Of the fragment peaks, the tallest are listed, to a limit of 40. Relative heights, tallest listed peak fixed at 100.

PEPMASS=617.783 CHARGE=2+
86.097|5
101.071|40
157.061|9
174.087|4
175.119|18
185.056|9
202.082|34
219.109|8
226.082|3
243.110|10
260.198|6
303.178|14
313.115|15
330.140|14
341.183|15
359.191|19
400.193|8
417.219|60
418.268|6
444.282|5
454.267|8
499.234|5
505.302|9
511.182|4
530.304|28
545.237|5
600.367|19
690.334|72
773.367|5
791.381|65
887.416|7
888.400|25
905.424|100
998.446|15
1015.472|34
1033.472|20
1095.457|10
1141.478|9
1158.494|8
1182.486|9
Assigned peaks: y1 175.119, y2 303.178, y3 417.219, y4 530.304, y5 690.334, y6 791.381, y7 905.424, b2 202.082, b3 330.140, y3-NH3 400.193, y6-H2O 773.367, y7-H2O 887.416, y7-NH3 888.400, y8-H2O 1015.472, b2-NH3 185.056, b3-NH3 313.115, a2 174.087, internal NQ 243.110, imm(L/I) 86.097, imm(Q) 101.071
Best hit: SNQNTC(+57.02)INQR
Probability: 0.99
Alternative assignments: none close
Modified residues: carbamidomethylation on C6; Chemical formula: C46H79N19O19S; Calculated monoisotopic mass: 1233.5520 Da; Share of listed intensity explained: 75%; Backbone bonds with an ion: 8 of 9; Residues the ladder does not order: S1-N2

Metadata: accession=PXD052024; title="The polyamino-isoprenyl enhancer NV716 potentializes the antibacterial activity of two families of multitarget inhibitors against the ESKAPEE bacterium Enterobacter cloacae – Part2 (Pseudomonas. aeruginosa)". The sample derives from Pseudomonas aeruginosa BWHPSA046. Target proteins of the cyclophostin/cyclipostin analog inhibitor probe CyC32yne were captured from a total lysate of Pseudomonas aeruginosa PAO1 by click-chemistry activity-based protein profiling. Probe-treated lysate was compared with a DMSO control lysate by label-free proteomics. Sample details: strain: PAO1; material: total cell lysate; extract: streptavidin enrichment of desthiobiotin-clicked proteins. Proteins were cut into peptides with trypsin. Data acquired on Q Exactive Plus. Processing: isotope clusters collapsed and converted to charge 1; other peaks left as measured.